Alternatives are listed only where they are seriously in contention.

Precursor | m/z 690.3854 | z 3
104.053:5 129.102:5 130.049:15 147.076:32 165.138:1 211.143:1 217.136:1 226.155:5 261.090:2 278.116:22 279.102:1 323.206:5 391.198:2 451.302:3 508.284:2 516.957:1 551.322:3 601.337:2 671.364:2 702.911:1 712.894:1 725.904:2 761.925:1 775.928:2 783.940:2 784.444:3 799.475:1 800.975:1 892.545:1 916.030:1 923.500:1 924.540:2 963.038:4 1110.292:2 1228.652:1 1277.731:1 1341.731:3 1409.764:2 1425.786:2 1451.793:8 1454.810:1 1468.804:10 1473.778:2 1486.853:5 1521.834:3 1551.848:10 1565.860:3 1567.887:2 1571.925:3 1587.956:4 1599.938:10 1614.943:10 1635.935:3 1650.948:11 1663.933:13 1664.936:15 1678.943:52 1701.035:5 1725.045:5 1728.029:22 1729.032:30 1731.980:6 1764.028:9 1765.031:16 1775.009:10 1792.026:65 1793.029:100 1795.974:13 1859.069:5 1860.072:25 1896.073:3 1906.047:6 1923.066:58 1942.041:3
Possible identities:
  KPPKPVSKMRM(ox)ATPLLMQ (confidence 45%)
  KPPKPVSKM(ox)RMATPLLMQ (confidence 40%)
Localization is not certain.
Protein: HLA class II histocompatibility antigen gamma chain (CD74, P04233)
Position in protein: 99-116
Precursor neutral mass: 2068.134 Da
Marked peaks, assuming the first: 104.053: imm M, 130.049: y1-NH3+, 147.076: y1+, 211.143: PL internal, 226.155: b2+, 261.090: y2-NH3+, 278.116: y2+, 323.206: b3+, 391.198: y3+, 451.302: b4+, 601.337: y5+, 725.904: b13-H2O++, 1451.793: b13-NH3+, 1468.804: b13+, 1565.860: b14+, 1614.943: b15-CH4SO+, 1650.948: a15+, 1678.943: b15+, 1728.029: b16-CH4SO+, 1729.032: b16-CH4SO+ 13C, 1764.028: a16+, 1765.031: a16+ 13C, 1775.009: b16-NH3+, 1792.026: b16+, 1793.029: b16+ 13C, 1859.069: b17-CH4SO+, 1906.047: b17-NH3+, 1923.066: b17+

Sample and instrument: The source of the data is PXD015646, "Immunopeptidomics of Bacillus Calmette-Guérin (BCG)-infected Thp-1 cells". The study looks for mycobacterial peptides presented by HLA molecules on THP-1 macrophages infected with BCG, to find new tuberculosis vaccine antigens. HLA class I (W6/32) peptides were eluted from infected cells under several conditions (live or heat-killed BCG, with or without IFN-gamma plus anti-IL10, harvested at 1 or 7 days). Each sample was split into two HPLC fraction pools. The sample: organism: Homo sapiens infected with Mycobacterium bovis BCG; strain: THP-1; material: macrophage-like cells (PMA-differentiated); treatment: infection with BCG-GFP; extract: HLA class I-bound peptides (W6/32 immunoprecipitation); fraction: pooled odd HPLC fractions. No protease step here; the peptides were measured undigested. Mass spectrometer used: Orbitrap Fusion Lumos.